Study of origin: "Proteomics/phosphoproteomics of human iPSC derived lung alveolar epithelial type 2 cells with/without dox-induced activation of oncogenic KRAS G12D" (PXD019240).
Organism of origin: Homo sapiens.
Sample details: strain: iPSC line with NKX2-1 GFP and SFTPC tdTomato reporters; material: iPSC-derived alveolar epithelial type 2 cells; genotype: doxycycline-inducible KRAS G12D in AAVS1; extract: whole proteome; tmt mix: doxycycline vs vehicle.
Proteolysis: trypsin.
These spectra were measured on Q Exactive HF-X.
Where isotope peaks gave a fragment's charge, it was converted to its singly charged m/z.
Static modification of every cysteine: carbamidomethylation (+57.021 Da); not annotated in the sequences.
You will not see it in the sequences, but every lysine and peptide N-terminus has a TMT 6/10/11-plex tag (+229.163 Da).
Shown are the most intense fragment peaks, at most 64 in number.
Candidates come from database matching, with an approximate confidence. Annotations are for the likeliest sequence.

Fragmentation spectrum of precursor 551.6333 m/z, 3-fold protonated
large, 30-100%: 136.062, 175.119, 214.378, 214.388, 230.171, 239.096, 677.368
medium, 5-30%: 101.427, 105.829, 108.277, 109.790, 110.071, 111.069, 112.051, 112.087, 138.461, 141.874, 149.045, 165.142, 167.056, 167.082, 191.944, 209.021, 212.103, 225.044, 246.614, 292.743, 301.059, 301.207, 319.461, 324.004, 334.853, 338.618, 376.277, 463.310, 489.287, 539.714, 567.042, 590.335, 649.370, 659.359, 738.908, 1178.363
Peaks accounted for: 230.17 is cleaved tag, 301.21 is b1, 376.28 is y1, 463.31 is y2, 489.29 is b3, 590.34 is b4, 649.37 is a5, 659.36 is b5-H2O, 677.37 is b5
What it could be:
1) ATSTSPNSQSSK - 90%
Chemical formula: C62[13C]8H119N17[15N]2O26
Calculated mass: 1651.8783 Da
Precursor error: -0.1 ppm
Source protein: Protein PRRC2C (PRRC2C, Q9Y520)
Residues: 2690-2701
Measured neutral mass: 1651.878 Da
Order taken from the database: T2-S3, P6-S10